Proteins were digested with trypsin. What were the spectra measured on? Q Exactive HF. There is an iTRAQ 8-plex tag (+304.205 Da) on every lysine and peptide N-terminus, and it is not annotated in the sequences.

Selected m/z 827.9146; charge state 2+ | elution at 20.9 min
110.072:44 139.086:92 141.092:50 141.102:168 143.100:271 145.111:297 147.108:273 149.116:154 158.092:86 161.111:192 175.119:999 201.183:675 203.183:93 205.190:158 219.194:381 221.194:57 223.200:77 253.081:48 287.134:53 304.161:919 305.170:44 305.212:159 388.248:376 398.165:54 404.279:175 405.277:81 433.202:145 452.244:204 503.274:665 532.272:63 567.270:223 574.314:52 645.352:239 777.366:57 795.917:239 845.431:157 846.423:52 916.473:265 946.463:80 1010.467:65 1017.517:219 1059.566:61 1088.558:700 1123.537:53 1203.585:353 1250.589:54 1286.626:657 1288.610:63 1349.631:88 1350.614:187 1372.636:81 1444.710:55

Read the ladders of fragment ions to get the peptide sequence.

Precursor m/z 827.9146 at 2+ works out to 1653.815 Da neutral mass.

y ladder as read from the C-terminus, with water plus a proton (19.018) as the base:
y1 175.119: +156.101 = R
y2 304.161: +129.042 = E
y3 433.202: +129.041 = E
y4 532.272: +99.070 = V
y5 645.352: +113.080 = L/I
y7 845.431: +200.079 = a gap that fits A + E, or C + P (order open)
y8 916.473: +71.042 = A
y9 1017.517: +101.044 = T
y10 1088.558: +71.041 = A
y11 1203.585: +115.027 = D
Beyond the last y ion, up to the whole peptide (MH+): 451.24 = M(+15.99) with the terminal +304.21

From a start of one proton (1.007), the b ions read from the N-terminal end:
b1 452.244: +451.237 = M(+15.99) with the terminal +304.21
b2 567.270: +115.026 = D
b ion 1010.467: +443.197 = residues not identified by this step

From these steps alone: M(ox)DATA<gap 200.079>LVEER. Leu and Ile weigh the same, so both are written L.

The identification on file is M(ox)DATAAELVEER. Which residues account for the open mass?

AE weighs 200.080, for the gap of 200.079.
Its calculated mass is 1653.819 Da, and the precursor gives 1653.815.

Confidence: confident, 99%
Ions assigned: 175.119: y1, 304.161: y2, 433.202: y3, 532.272: y4, 645.352: y5, 845.431: y7, 916.473: y8, 1017.517: y9, 1088.558: y10, 1203.585: y11, 452.244: b1, 567.270: b2, 1010.467: b7, 158.092: y1-NH3, 287.134: y2-NH3, 503.274: b2-CH4SO, 574.314: b3-CH4SO, 795.917: precursor-CH4SO++, 305.212: whole tag